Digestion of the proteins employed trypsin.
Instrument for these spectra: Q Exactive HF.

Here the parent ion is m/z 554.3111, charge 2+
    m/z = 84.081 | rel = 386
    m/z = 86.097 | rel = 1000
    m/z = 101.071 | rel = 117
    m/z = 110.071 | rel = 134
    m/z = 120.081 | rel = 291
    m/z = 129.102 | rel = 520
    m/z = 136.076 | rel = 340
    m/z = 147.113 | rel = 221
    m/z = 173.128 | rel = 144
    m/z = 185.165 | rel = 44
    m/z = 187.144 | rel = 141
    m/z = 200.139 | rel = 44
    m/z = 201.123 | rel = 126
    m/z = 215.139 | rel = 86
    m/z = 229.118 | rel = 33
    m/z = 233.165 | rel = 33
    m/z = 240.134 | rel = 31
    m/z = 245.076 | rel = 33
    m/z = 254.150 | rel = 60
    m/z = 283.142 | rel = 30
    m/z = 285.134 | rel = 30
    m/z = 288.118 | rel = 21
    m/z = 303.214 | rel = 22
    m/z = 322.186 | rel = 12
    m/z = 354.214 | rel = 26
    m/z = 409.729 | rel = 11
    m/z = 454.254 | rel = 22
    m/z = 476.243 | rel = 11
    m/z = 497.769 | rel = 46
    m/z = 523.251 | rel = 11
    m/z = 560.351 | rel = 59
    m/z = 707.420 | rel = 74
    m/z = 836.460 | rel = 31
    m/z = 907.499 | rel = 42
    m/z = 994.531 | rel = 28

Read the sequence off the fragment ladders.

A precursor at m/z 554.3111 with charge 2+ means a neutral mass of 1106.608 Da.

y series | from C-terminus | start H2O + H+ (19.018):
y1 147.113: +128.095 = K
y2 303.214: +156.101 = R
y(n) 560.351: +257.137 = possibly E + K, or R + T
y(n) 707.420: +147.069 = F
y(n) 836.460: +129.040 = E
y(n) 907.499: +71.039 = A
y(n) 994.531: +87.032 = S
The gap from the last y ion to the whole peptide (MH+) is 113.08, which corresponds to L/I

That gives LSAEF<gap 257.137>RK; these steps do not settle the rest. Any L could be I.

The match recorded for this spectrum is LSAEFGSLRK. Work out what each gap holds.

- GSL: calculated 257.138, observed 257.137
The peptide's calculated mass is 1106.608 Da.

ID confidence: 0.99
Identified fragments: imm K-NH3 84.081, imm L/I 86.097, imm F 120.081, y1-H2O 129.102, y1 147.113, a2 173.128, b2 201.123, b3-H2O 254.150, internal-SAE 288.118, y2 303.214, y6(2+) 354.214, y7-H2O(2+) 409.729, y8(2+) 454.254, y9(2+) 497.769, y5 560.351, y6 707.420, y7 836.460, y8 907.499, y9 994.531